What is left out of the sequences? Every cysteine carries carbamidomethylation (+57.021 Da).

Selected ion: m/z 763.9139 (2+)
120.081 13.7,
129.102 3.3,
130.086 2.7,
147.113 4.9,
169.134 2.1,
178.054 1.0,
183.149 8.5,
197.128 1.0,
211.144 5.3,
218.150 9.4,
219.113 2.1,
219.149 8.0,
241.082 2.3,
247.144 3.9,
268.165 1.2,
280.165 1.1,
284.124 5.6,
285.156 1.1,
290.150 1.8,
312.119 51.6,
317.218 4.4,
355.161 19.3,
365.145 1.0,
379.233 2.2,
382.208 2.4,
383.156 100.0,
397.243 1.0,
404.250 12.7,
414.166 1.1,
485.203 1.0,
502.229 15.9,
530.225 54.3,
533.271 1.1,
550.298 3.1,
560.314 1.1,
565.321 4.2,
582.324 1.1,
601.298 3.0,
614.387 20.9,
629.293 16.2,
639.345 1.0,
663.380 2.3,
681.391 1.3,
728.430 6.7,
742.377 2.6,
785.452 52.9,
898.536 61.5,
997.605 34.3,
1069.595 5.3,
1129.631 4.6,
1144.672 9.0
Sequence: [Gln->pyro-Glu]-QEAAFVLGNPISVAK - 99%
Modified residues: cyclisation to pyroglutamate on the N-terminus; Elemental formula: C70H111N17O21; Mass error: -0.5 ppm; Share of listed intensity explained: 94%; Cleavages seen: 12 of 14; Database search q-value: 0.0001; Protein: Glucokinase (glk, Q55855); Neutral mass: 1525.813 Da
Annotated peaks: 147.11 (y1), 218.15 (y2), 317.22 (y3), 404.25 (y4), 614.39 (y6), 728.43 (y7), 785.45 (y8), 898.54 (y9), 997.61 (y10), 1144.67 (y11), 241.08 (b2), 312.12 (b3), 383.16 (b4), 530.23 (b5), 629.29 (b6), 742.38 (b7), 129.10 (y1-H2O), 130.09 (y1-NH3), 365.15 (b4-H2O), 284.12 (a3), 355.16 (a4), 502.23 (a5), 601.30 (a6), 183.15 (int PI-CO), 211.14 (int PI), 219.11 (int AF), 219.15 (int FV-CO), 247.14 (int FV), 285.16 (int LGN), 290.15 (int AAF), 382.21 (int LGNP), 397.24 (int PISV), 120.08 (imm. F)

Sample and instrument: The sample was prepared from Synechocystis sp. PCC 6803 substr. GT-I. Protease used: trypsin. Measured on Q Exactive HF (HCD).